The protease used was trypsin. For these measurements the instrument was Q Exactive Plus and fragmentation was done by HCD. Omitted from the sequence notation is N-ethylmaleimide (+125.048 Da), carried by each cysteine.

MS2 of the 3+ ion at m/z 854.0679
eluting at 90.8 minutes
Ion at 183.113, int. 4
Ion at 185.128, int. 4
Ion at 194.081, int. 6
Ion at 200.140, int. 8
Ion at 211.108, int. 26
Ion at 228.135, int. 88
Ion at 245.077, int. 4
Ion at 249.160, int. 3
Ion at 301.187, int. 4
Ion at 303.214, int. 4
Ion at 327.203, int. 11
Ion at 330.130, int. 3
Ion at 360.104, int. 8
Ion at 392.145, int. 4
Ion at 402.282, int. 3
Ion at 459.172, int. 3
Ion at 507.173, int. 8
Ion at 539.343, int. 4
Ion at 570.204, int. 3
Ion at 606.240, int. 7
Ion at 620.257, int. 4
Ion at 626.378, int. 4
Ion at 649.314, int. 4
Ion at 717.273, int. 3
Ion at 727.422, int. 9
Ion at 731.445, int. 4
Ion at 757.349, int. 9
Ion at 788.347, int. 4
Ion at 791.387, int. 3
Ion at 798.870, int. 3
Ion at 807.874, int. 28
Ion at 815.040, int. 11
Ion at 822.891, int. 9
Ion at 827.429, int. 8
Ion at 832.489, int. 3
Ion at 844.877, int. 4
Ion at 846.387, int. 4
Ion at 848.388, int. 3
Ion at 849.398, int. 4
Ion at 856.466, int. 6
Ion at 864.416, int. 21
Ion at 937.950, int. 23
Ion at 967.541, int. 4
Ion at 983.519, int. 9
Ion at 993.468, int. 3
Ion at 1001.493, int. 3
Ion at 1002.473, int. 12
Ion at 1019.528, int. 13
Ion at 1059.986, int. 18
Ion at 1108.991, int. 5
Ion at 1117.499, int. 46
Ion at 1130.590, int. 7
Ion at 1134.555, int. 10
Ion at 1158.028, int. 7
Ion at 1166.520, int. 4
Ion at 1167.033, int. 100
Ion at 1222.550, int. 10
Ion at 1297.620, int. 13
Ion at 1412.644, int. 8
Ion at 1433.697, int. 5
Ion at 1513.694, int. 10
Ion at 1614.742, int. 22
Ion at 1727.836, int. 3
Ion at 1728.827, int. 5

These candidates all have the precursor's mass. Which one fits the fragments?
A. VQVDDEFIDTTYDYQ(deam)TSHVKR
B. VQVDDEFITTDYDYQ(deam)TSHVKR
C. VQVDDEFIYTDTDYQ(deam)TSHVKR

The answer is B, VQVDDEFITTDYDYQ(deam)TSHVKR. Matched b and y fragment ions: 21 for A, 24 for B and 19 for C.

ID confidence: 99%
Labelled peaks: 200.140 -> a2, 211.108 -> b2-17, 228.135 -> b2, 245.077 -> DE internal, 303.214 -> y2, 327.203 -> b3, 330.130 -> VDD internal, 360.104 -> DDE internal, 392.145 -> DEF internal, 402.282 -> y3, 459.172 -> VDDE internal, 507.173 -> DDEF internal, 539.343 -> y4, 626.378 -> y5, 649.314 -> y10(2+), 727.422 -> y6, 757.349 -> y12(2+), 798.870 -> y13-18(2+), 807.874 -> y13(2+), 848.388 -> precursor-17(3+), 856.466 -> y7, 864.416 -> y14(2+), 937.950 -> y15(2+), 993.468 -> y16-18(2+), 1002.473 -> y16(2+), 1019.528 -> y8, 1059.986 -> y17(2+), 1108.991 -> y18-17(2+), 1117.499 -> y18(2+), 1134.555 -> y9, 1158.028 -> y19-18(2+), 1167.033 -> y19(2+), 1222.550 -> y20-17(2+), 1297.620 -> y10, 1412.644 -> y11, 1513.694 -> y12, 1614.742 -> y13, 1727.836 -> y14, 1728.827 -> y14 M+1